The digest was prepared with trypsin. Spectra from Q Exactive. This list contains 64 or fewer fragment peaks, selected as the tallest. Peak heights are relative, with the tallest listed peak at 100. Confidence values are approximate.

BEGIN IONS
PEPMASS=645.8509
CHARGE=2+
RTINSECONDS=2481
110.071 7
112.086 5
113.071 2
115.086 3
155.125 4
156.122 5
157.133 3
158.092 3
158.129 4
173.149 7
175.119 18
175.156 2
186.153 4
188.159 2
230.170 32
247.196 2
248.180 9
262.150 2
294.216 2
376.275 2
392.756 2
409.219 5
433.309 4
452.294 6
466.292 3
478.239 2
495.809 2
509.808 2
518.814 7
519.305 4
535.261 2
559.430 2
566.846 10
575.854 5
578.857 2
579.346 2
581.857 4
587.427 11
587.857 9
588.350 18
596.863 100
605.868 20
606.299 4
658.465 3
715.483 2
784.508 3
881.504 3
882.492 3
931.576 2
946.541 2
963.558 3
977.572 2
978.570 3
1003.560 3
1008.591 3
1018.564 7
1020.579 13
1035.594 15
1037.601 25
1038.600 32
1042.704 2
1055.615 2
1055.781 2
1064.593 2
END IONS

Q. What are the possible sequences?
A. [+229.1629]-K[+229.1629]AGS[+79.9663]FSR [almost certain, 99%]

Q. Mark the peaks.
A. 112.09 [R-NH3 immonium], 158.09 [y(1)-NH3], 175.12 [y(1)], 230.17 [intact tag], 262.15 [y(2)], 392.76 [b(4)-H3PO4 2+], 409.22 [y(3)], 466.29 [b(5)-H3PO4 2+], 478.24 [y(4)-H3PO4], 509.81 [b(6)-H3PO4 2+], 535.26 [y(5)-H3PO4], 559.43 [a(1)], 587.43 [b(1)], 596.86 [p-H3PO4 2+], 606.30 [y(6)-H3PO4], 658.47 [b(2)], 715.48 [b(3)], 784.51 [b(4)-H3PO4], 931.58 [b(5)-H3PO4]